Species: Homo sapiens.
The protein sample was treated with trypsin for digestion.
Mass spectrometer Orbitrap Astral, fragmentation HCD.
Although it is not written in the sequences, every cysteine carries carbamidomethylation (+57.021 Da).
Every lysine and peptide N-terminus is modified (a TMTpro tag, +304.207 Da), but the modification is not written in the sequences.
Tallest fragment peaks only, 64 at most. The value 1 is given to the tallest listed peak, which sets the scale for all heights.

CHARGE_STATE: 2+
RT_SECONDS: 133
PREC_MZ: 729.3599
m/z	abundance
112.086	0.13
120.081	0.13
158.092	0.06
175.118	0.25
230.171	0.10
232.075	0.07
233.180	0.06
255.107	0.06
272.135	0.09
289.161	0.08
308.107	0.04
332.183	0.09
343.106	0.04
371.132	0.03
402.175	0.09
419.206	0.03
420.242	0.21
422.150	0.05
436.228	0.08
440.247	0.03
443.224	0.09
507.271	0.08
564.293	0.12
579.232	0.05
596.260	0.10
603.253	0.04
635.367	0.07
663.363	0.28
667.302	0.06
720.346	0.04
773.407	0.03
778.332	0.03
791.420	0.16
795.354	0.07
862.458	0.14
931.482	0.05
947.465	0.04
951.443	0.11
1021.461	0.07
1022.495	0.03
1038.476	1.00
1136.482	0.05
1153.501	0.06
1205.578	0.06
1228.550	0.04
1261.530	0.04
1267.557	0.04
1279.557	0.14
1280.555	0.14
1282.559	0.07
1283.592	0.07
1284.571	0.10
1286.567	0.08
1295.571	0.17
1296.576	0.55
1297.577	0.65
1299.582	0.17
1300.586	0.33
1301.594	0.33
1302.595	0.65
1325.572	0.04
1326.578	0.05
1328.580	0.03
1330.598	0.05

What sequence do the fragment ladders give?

The precursor, m/z 729.3599 with charge state 2+, has neutral mass 1456.705 Da.

y ladder from the C-terminus, baseline water + proton = 19.018:
y1 175.118: +156.100 = R
y2 289.161: +114.043 = N
y3 436.228: +147.067 = F
y4 596.260: +160.032 = C(+57.02)
y5 667.302: +71.042 = A
y6 795.354: +128.052 = Q
y? 951.443: +156.089 = a gap that fits R, or G + V (order open)
y? 1038.476: +87.033 = S
Last y ion to MH+: 419.24 = D with the terminal +304.21

Reading the b ions from the N-terminus, with a proton (1.007) as the start:
b1 420.242: +419.235 = D with the terminal +304.21
b2 507.271: +87.029 = S
b3 564.293: +57.022 = G
b4 663.363: +99.070 = V
b5 791.420: +128.057 = Q
b6 862.458: +71.038 = A
b7 1022.495: +160.037 = C(+57.02)
b9 1283.592: +261.097 = a gap that fits C(+57.02) + T, or F + N, or M(+15.99) + N (order open)
Remainder from the last b ion to MH+ minus water: 156.11 = R

It matches DSGVQACFNR, which is 1456.705 Da by calculation.

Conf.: 0.99
What each peak is:
immonium R-NH3	112.09
immonium F	120.08
y1-NH3	158.09
y1	175.12
int. AC	232.08
y2-NH3	272.14
y2	289.16
int. CF	308.11
y3-NH3	419.21
b1	420.24
int. CFN	422.15
y3	436.23
b2	507.27
b3	564.29
y4-NH3	579.23
y4	596.26
a4	635.37
b4	663.36
y5	667.30
prec-H2O^2+	720.35
b5-H2O	773.41
y6-NH3	778.33
b5	791.42
y6	795.35
b6	862.46
y8	951.44
b7	1022.50
y9	1038.48
b9	1283.59